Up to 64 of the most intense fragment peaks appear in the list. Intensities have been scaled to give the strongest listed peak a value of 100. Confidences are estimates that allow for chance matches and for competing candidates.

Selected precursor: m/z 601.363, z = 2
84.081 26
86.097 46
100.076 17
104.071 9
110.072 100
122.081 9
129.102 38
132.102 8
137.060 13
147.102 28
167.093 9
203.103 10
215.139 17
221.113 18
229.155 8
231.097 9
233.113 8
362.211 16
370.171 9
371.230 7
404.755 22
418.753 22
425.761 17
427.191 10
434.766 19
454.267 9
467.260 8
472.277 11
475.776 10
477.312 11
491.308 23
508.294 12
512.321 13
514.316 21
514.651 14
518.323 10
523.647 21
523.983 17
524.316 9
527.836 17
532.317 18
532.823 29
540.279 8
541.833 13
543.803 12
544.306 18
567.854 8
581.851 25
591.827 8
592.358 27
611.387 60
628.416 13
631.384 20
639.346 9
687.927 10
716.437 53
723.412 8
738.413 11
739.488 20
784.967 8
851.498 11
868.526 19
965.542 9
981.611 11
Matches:
* REILVKELTT	very high, 99%
PTMs: none; Elemental formula: C53H96N14O17; Calculated mass: 1200.7078 Da; Share of listed intensity explained: 34%; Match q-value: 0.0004; Organism: Homo sapiens; Measured neutral mass: 1200.711 Da; Stretches of unproven order: R1-L4
Marked peaks: 221.113 y2, 512.321 b4, 611.387 b5, 739.488 b6, 868.526 b7, 434.766 b7^2, 981.611 b8, 491.308 b8^2, 541.833 b9^2, 203.103 y2-H2O, 851.498 b7-NH3, 425.761 b7-H2O^2, 532.823 b9-H2O^2, 592.358 precursor-H2O^2, 371.230 KEL internal, 472.277 KELT internal, 84.081 immonium K-NH3, 86.097 immonium L/I

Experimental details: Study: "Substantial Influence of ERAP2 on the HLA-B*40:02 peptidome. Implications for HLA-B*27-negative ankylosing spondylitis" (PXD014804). Sample: Homo sapiens. Conditions of this sample: strain: HMy2.C1R transfected with HLA-B*40:02; material: B lymphoblastoid cells; extract: HLA class I-bound peptides (W6/32 immunoaffinity, acid elution). No protease digestion was performed before the peptides were measured. Instrument = Q Exactive; fragmentation = HCD.